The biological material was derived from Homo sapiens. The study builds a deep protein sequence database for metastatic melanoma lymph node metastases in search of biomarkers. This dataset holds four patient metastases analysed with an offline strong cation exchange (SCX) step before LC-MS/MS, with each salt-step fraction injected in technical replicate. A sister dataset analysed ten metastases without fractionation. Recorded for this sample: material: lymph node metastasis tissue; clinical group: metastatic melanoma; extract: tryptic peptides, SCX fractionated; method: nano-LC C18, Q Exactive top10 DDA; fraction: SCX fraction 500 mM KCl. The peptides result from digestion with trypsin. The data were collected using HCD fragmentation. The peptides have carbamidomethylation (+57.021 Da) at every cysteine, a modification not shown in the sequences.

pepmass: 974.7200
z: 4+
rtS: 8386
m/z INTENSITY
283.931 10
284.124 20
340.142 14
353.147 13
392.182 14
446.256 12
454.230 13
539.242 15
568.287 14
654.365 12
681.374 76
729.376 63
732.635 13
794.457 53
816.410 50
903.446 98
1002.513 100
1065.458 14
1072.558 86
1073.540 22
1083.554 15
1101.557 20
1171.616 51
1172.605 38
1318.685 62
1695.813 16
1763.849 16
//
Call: HGYPLIIYDVFPDACKEFQDAGEQVVSSPADVAEK as its M+1 isotope
Certainty: highly likely, 85%
Competing matches: -
Elemental formula: C175H260N42O57S
Explained intensity: 80%
Backbone bonds with an ion: 11 of 34
Protein: 3-hydroxyisobutyrate dehydrogenase, mitochondrial (HIBADH, P31937)
Species: Homo sapiens
Observed mass: 3894.851 Da (M+1 peak)
Residues whose order the peaks leave open: H1-L5, Y8-D9, P12-V25, P29-D31, V32-K35
Fragment assignments: 1002.51 [y10], 903.45 [y9], 1072.56 [b9], 681.37 [b6], 729.38 [y7], 1318.69 [b11], 794.46 [b7], 1171.62 [b10], 816.41 [y8], 284.12 [int(PDA)], 1083.55 [y11-H2O], 568.29 [b5], 340.14 [b3-H2O], 392.18 [int(IYD)], 454.23 [int(PADVA)], 446.26 [y4]